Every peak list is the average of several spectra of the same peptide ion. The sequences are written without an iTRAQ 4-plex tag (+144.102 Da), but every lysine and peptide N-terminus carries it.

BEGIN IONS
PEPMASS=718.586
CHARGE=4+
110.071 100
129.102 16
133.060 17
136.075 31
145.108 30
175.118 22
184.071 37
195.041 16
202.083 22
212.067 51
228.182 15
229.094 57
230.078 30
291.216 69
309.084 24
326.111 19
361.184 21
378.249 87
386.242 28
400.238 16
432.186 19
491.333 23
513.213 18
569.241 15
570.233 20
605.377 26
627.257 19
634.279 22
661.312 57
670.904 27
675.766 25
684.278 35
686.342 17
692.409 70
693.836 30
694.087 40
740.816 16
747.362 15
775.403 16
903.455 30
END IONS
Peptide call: GDDHNNNNNNNINNSNGNVSNISK
Confidence: 99%
PTMs: only the fixed ones
Elemental formula: C106[13C]6H179N41[15N]2O46
Peak annotations:
imm. H 110.071
intact tag 145.108
internal NS-H2O 184.071
internal NS 202.083
internal NN 229.094
y1 291.216
y2 378.249
b3 432.186
y3 491.333
b8 2+ 513.213
b4 569.241
b9 2+ 570.233
y4 605.377
b10 2+ 627.257
b11-NH3 2+ 675.766
b11 2+ 684.278
y5 692.409
b12 2+ 740.816

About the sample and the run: The sample was sourced from Plasmodium falciparum. Fragmentation: HCD.